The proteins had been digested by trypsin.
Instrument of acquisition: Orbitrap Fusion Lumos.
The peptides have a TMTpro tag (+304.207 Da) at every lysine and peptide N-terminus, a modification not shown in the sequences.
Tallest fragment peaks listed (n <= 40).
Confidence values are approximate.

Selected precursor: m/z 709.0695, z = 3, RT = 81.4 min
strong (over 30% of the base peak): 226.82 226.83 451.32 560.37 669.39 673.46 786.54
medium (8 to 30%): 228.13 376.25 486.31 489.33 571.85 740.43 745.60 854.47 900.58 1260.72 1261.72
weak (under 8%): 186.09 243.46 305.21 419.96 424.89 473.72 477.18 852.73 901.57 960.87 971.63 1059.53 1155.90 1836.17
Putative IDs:
  ALALLNANGENAW[Dioxidation]K | probable
Molecular formula: C82[13C]14H155N21[15N]4O28; Mass error: +2.0 ppm; Share of listed intensity explained: 62%; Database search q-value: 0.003; Observed mass: 2124.187 Da
Peaks accounted for: 186.09 (internal NA) | 228.13 (internal LN) | 305.21 (cleaved tag) | 376.25 (b1) | 451.32 (y1) | 489.33 (b2) | 560.37 (b3) | 669.39 (y2) | 673.46 (b4) | 740.43 (y3) | 786.54 (b5) | 854.47 (y4) | 900.58 (b6) | 971.63 (b7)